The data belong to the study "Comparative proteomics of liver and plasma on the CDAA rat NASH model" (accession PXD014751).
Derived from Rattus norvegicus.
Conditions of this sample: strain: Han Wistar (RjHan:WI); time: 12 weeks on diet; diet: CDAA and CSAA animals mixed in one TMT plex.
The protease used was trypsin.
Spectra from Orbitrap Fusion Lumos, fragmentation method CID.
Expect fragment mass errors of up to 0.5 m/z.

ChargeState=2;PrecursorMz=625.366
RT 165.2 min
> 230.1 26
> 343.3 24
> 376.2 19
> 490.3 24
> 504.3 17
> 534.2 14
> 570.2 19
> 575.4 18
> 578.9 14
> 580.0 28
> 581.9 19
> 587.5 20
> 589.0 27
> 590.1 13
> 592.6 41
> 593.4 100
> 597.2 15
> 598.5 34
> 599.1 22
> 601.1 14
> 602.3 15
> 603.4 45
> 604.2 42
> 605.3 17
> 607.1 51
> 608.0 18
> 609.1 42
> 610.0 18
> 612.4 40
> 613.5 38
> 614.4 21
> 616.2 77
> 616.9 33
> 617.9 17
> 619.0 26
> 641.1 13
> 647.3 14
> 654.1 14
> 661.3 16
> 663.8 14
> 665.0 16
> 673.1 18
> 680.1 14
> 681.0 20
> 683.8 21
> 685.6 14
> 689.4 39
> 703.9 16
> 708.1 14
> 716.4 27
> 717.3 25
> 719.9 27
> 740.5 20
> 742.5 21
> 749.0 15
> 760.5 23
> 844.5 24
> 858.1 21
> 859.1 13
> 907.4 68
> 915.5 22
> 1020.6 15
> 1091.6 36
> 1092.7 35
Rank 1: [TMT6plex]-IFIIQAC[Carbamidomethyl]R
Conf.: 50%
Could also be: [TMT6plex]-LFIIQAC[Carbamidomethyl]R (50%)
Mass alone cannot separate the I and L versions.
Peak identities (top candidate): b1 (343.3) | b2 (490.3) | y4 (534.2) | a3 (575.4) | b3 (603.4) | precursor-H2O++ (616.2) | y5 (647.3) | b4 (716.4) | y6 (760.5) | b5 (844.5) | y7 (907.4) | b6 (915.5)